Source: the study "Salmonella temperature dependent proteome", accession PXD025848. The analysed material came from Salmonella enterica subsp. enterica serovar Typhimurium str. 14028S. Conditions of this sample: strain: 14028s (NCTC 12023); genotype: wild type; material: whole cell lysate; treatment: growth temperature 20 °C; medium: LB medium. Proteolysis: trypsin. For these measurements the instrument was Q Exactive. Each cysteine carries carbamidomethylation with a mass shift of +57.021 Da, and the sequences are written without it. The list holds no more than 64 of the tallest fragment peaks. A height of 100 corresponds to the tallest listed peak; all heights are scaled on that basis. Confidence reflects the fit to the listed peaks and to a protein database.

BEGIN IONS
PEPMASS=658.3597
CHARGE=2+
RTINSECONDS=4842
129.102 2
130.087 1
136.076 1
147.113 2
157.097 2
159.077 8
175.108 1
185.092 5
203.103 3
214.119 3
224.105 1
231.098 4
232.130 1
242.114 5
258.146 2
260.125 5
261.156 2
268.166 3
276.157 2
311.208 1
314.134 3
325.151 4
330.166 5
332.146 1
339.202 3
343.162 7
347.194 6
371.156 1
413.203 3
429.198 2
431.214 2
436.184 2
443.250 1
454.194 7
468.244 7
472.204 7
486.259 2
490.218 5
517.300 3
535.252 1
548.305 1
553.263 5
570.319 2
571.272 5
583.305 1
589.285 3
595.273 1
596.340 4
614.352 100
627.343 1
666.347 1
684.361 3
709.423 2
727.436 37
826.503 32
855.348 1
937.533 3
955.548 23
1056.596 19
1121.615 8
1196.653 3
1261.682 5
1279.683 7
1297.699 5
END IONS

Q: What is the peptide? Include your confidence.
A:
1. TGTTEVIPGLAEK | very strong

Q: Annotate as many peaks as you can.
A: y6 = 614.352, y7 = 727.436, y8 = 826.503, y9 = 955.548, y10 = 1056.596, b2 = 159.077, b5-H2O = 472.204, b4-H2O = 343.162, int(PGLAE) = 468.244, y3 = 347.194, b3-H2O = 242.114, b6-H2O = 571.272, b3 = 260.125, b5 = 490.218, y3-NH3 = 330.166, int(TT-H2O) = 185.092, y6-H2O = 596.340, int(TE) = 231.098, b7-H2O = 684.361, b6 = 589.285, int(PGLA) = 339.202, y12-H2O = 1196.653, y5 = 517.300, int(TT) = 203.103, int(TTE-H2O) = 314.134, int(IPG) = 268.166, y9-H2O = 937.533, y1 = 147.113, y11-H2O^2+ = 570.319, y7-H2O = 709.423, y2-H2O = 258.146, y1-H2O = 129.102, int(TTEV) = 431.214, y2 = 276.157, int(TTE) = 332.146, y1-NH3 = 130.087, y4-NH3 = 443.250, a3 = 232.130, int(TT-CO) = 175.108

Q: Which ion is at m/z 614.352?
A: m/z 614.352 = y6; the last 6 residues (PGLAEK), charge 1+.

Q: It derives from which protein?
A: Dipeptide transport protein (dppA, A0A0F6B8B4, Salmonella typhimurium), residues 69 to 81 (shared; other genes: 10).

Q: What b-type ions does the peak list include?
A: b2, b3, b5 and b6.

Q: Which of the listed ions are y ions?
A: y1, y2, y3, y5, y6, y7, y8, y9 and y10.